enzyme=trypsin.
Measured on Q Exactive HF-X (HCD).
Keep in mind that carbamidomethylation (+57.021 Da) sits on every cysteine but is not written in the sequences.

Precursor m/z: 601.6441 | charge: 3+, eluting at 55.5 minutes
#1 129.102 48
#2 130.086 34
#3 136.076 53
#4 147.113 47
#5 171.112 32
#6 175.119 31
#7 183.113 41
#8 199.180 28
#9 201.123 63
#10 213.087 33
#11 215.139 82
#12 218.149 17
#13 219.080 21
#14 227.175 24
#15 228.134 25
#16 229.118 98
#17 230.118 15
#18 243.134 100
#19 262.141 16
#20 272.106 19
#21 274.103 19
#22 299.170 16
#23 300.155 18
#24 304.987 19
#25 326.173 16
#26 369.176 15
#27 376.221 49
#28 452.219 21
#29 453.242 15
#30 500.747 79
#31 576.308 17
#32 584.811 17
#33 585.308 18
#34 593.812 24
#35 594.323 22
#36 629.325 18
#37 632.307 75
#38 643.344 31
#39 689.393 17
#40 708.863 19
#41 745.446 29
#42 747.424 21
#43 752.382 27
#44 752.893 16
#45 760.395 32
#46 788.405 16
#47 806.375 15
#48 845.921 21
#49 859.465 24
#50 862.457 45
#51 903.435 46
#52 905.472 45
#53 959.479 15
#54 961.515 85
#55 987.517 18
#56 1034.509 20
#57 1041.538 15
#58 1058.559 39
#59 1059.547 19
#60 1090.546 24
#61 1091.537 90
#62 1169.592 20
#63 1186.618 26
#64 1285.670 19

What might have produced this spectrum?
LEAGM(ox)VQAQVKPCLDK
Assignment confidence: 99%
Close rivals: -

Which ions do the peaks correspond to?
243.13 → b2
215.14 → a2
632.31 → y5
129.10 → y1-H2O
147.11 → y1
1058.56 → y9
130.09 → y1-NH3
760.40 → y6
643.34 → y11++
1186.62 → y10
859.47 → y7
593.81 → y10++
1169.59 → y10-NH3
1285.67 → y11
987.52 → y8
585.31 → y10-NH3++
584.81 → y10-H2O++
262.14 → y2
299.17 → internal-VQA
1041.54 → y9-NH3